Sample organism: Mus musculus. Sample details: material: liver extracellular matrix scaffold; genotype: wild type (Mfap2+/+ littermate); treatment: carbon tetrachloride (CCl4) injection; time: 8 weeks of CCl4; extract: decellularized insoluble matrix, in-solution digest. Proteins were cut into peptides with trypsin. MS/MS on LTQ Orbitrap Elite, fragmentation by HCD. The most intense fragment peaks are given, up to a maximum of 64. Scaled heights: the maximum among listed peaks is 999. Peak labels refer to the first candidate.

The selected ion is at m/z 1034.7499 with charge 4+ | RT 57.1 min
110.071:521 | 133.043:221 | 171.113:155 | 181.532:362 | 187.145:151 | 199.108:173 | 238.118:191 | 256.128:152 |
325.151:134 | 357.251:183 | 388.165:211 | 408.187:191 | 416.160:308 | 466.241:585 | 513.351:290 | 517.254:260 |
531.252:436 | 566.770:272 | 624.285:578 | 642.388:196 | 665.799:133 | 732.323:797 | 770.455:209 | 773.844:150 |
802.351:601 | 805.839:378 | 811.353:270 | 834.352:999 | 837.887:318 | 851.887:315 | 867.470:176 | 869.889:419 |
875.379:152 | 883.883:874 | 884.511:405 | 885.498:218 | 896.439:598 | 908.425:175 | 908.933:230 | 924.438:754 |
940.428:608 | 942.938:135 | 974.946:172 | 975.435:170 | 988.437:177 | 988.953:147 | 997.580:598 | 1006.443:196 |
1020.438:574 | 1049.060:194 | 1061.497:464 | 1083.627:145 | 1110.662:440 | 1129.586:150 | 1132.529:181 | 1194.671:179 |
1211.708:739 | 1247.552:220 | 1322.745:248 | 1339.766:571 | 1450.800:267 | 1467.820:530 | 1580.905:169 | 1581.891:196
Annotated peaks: 357.251 y3 | 513.351 y4 | 642.388 y5 | 770.455 y6 | 997.580 y8 | 1110.662 y9 | 1211.708 y10 | 1339.766 y11 | 1467.820 y12 | 1580.905 y13 | 1049.060 y18^2 | 466.241 b4 | 811.353 b8 | 924.438 b9 | 1061.497 b10 | 531.252 b10^2 | 1132.529 b11 | 566.770 b11^2 | 1247.552 b12 | 624.285 b12^2 | 732.323 b14^2 | 805.839 b15^2 | 834.352 b16^2 | 883.883 b17^2 | 940.428 b18^2 | 1020.438 b19^2 | 867.470 y7-NH3 | 1194.671 y10-NH3 | 1322.745 y11-NH3 | 1450.800 y12-NH3 | 665.799 b13-H2O^2 | 875.379 b17-NH3^2 | 896.439 a9 | 171.113 internal-PT-CO | 199.108 internal-PT | 238.118 internal-PTG-H2O | 256.128 internal-PTG | 388.165 internal-GGC[+57.0215]L | 416.160 internal-C[+57.0215]PTG | 110.071 imm H | 133.043 imm C(cam)
Peptide: RPPDAGGC[+57.0215]LHADTDM[+15.9949]GVLC[+57.0215]PTGC[+57.0215]TLQQTLLNQERPIK
Estimated confidence: 99%
Modified residues: carbamidomethylation on C8, oxidation on M15, carbamidomethylation on C19 and carbamidomethylation on C23; Molecular formula: C171H283N53O58S4; Mass error: -0.1 ppm; Bonds covered: 22 of 36; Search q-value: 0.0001; Protein's organism: Mus musculus; Observed mass: 4134.970 Da